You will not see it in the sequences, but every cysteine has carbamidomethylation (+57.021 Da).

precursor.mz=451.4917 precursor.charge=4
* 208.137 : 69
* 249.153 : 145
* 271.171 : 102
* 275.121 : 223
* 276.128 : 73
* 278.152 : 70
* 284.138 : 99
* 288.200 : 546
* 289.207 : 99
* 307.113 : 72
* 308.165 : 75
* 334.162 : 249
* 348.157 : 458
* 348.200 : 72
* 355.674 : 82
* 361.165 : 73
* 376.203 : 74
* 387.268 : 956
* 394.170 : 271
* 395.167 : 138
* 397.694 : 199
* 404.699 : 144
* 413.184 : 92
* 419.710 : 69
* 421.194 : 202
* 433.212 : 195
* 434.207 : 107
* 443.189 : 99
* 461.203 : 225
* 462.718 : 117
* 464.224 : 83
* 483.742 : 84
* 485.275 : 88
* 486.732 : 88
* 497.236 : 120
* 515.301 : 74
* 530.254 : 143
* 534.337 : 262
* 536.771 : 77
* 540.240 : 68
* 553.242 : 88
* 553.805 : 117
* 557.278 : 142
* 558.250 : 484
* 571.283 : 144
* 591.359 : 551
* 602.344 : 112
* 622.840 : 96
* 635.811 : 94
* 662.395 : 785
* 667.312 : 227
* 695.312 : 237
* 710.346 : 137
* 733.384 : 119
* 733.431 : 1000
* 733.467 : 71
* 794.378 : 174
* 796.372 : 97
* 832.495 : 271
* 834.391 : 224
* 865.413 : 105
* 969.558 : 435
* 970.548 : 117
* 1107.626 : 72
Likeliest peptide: YLPWHHHVAAGFVLR
Certainty: firm
Modified residues: none; Molecular formula: C88H123N25O17; Calculated monoisotopic mass: 1801.9529 Da; Intensity explained: 59%; Cleavages seen: 9 of 14; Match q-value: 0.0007; Residues whose order the peaks leave open: Y1-H5, L14-R15
Peak annotations:
288.200  y2
387.268  y3
534.337  y4
591.359  y5
662.395  y6
733.431  y7
832.495  y8
969.558  y9
485.275  y9++
553.805  y10++
834.391  b6
571.283  b9++
271.171  y2-NH3
249.153  a2
275.121  internal HH
284.138  internal PW
421.194  internal PWH
461.203  internal WHH
558.250  internal PWHH
695.312  internal PWHHH
794.378  internal PWHHHV

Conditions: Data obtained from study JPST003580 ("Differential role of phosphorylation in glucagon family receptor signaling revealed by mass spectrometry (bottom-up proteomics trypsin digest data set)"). Sample: Homo sapiens. Experimental condition: strain: FreeStyle 293-F; material: cells; treatment: GIP (1-42); dose: 1 µM; time: 10 min. Protease: trypsin.